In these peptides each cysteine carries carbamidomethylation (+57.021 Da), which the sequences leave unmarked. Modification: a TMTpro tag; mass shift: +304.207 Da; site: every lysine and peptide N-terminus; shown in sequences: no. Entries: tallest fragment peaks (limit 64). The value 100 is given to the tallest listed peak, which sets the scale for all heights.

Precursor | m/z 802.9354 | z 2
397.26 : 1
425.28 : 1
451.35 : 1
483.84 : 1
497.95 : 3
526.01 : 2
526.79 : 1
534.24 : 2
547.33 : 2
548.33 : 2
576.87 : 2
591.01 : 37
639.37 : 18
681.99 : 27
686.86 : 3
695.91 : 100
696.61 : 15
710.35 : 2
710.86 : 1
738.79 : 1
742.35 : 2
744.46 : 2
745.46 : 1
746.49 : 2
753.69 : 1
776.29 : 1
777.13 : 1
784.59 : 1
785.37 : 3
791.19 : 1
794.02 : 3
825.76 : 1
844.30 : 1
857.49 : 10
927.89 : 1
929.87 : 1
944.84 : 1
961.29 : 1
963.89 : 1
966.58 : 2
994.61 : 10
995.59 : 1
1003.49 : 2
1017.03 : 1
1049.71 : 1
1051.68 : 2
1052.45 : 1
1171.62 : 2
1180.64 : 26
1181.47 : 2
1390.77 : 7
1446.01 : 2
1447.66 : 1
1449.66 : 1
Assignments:
* 695.91 = b9^2+
* 591.01 = b7^2+
* 1180.64 = b7
* 639.37 = b8^2+
* 994.61 = b5
* 857.49 = b4
* 1390.77 = b9
* 497.95 = b5^2+
* 686.86 = b9-H2O^2+
* 794.02 = parent-H2O^2+
* 1181.47 = b7 isotope
* 1051.68 = b6
* 966.58 = a5
* 710.35 = b3
* 744.46 = b10^2+
* 995.59 = b5 isotope
Best candidate: EIYFHGEPIPV, 99%
Modifications: only the fixed ones; Elemental formula: C71[13C]7H114N14[15N]2O20; Calculated mass: 1603.8571 Da; Bonds covered: 8 of 10; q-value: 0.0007; Organism: Mus musculus; Neutral mass: 1603.856 Da; Stretches of unproven order: E1-Y3

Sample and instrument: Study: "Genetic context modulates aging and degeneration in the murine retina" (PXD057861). Species: Mus musculus. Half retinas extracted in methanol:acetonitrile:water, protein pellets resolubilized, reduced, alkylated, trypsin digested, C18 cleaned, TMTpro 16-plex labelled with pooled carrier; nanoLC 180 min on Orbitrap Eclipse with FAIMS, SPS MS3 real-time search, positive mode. Proteins were cut into peptides with trypsin. Acquired on Orbitrap Eclipse with CID. The fragment scans are low resolution (about ±0.5 m/z).